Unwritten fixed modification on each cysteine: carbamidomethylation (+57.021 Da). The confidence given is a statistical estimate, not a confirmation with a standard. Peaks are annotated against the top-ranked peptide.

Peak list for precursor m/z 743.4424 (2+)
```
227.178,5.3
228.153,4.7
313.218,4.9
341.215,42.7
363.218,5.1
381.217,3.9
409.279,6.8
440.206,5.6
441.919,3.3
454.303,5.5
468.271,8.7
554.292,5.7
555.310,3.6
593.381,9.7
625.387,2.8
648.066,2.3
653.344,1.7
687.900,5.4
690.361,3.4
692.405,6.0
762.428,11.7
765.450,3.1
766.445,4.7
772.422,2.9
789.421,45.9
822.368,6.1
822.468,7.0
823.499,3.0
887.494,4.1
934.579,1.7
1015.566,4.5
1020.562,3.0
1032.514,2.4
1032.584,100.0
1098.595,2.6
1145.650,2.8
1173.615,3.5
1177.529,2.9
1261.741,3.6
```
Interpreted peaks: 593.381 [y5], 468.271 [y8++], 1032.584 [y9], 1145.650 [y10], 227.178 [b2], 341.215 [b3], 454.303 [b4], 1015.566 [y9-NH3], 313.218 [a3]
What it could be:
1. LLNIPINDIVHPK (fairly confident)
Modifications: none
Molecular formula: C69H116N18O18
Backbone bonds with an ion: 5 of 12
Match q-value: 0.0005
Organism: Mus musculus

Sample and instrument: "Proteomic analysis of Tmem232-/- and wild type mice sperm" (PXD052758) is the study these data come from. Sample source (organism): Mus musculus. Sample details: material: sperm from caudal epididymis; time: 8 weeks old; multiplexed genotypes: Tmem232 knockout and wild type. Proteins were digested with trypsin. The instrument in this experiment was timsTOF Pro. The software merged each recognised isotope cluster into one peak at charge 1.